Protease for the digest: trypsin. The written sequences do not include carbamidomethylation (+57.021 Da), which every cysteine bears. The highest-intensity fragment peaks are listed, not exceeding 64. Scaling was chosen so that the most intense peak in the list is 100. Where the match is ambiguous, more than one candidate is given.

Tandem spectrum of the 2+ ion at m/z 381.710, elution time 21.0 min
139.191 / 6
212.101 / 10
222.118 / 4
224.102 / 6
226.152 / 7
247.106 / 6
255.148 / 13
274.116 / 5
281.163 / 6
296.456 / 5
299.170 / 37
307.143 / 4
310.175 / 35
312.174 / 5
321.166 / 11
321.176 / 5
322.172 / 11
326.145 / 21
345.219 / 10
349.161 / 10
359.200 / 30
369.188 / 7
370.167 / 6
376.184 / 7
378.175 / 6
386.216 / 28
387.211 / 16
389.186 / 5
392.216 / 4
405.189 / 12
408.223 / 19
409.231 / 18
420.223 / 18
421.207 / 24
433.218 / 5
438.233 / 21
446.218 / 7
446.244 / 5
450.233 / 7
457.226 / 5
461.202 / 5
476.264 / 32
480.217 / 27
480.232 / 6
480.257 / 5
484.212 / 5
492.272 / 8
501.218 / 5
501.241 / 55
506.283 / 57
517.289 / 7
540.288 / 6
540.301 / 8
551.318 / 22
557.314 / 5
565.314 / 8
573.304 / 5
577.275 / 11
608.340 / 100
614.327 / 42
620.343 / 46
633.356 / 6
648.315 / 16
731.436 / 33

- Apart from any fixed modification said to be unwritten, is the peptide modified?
  None to report.

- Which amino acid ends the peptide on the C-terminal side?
  That is lysine (K).

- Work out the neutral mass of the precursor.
  Mass (neutral) 761.405 Da, computed as (m/z − 1.00728) × 2.

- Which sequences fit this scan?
  1. GPGLQYK - 95%

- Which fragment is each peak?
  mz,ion
608.340,y5
299.170,int GLQ
310.175,y2
421.207,y3-17
551.318,y4
438.233,y3
420.223,y3-18
212.101,b3

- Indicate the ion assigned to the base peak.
  The identity of the m/z 608.340 peak is y5: the last 5 residues (GLQYK), charge 1+.